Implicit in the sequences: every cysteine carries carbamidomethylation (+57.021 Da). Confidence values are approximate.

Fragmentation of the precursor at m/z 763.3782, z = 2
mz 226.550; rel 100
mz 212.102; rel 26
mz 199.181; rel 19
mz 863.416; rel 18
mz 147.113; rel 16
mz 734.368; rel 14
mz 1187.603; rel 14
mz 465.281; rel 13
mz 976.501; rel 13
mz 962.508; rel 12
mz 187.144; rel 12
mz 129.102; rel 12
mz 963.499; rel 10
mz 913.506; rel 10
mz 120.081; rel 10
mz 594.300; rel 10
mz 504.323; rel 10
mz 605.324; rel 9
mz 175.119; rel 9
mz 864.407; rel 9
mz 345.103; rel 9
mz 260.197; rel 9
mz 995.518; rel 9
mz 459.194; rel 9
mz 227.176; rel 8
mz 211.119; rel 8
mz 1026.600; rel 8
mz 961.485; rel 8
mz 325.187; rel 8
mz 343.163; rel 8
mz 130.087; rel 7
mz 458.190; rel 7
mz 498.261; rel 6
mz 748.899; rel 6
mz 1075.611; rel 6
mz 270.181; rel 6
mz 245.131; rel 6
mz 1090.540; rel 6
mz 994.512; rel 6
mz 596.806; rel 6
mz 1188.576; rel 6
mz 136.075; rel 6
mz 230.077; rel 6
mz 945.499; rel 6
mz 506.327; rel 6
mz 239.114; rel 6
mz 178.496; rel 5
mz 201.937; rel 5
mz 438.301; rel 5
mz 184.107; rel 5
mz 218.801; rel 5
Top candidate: [-17.0265]-QNLPNLEESTIER [0.99]
Molecular formula: C64H104N18O25; Calculated monoisotopic mass: 1524.7420 Da; Error: -0.1 ppm; Share of listed intensity explained: 17%; Neutral mass: 1524.742 Da
Marked peaks: 175.12 -> y1, 594.30 -> y10^2+, 605.32 -> y5, 734.37 -> y6, 863.42 -> y7, 976.50 -> y8, 1090.54 -> y9, 1187.60 -> y10

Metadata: Biological source: Fomitopsis pinicola. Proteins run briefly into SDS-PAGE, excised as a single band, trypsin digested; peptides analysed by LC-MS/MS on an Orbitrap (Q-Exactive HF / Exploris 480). The proteins had been digested by trypsin. Mass spectrometer used: Orbitrap Exploris 480.